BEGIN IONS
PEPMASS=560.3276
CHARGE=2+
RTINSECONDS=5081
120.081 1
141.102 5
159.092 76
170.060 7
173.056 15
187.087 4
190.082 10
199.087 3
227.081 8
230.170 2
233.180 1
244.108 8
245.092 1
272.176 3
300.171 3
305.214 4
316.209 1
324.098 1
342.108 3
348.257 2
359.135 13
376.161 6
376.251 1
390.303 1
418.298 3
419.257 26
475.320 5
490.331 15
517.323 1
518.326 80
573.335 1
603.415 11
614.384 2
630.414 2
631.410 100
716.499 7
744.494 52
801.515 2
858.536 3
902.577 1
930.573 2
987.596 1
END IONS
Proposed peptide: (+304.21)-NVIIWGN - very strong
PTMs: a TMTpro tag on the N-terminus
Chemical formula: C46[13C]7H83N11[15N]2O13
Monoisotopic mass: 1118.6409 Da
Precursor error: -0.2 ppm
Share of listed intensity explained: 88%
Bonds covered: 6 of 6
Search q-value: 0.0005
From protein: Malate dehydrogenase, cytoplasmic (Mdh1, O88989)
Order not fixed by the main ion series: none
Labelled peaks:
159.092,immonium W
173.056,y2-NH3
190.082,y2
244.108,int. WG
272.176,int. IW-CO
300.171,int. IW
305.214,tag ion
359.135,y3-NH3
376.161,y3
419.257,b1
490.331,a2
518.326,b2
603.415,a3
614.384,b3-NH3
631.410,b3
716.499,a4
744.494,b4
902.577,a5
930.573,b5
987.596,b6

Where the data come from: The sample originates from Rattus norvegicus. Sample conditions: material: hippocampus; time: aged (70 weeks old at start); tmt mix: ethanol gavage and water gavage rats; fraction: 10. enzyme=trypsin. Spectrometer: Q Exactive HF.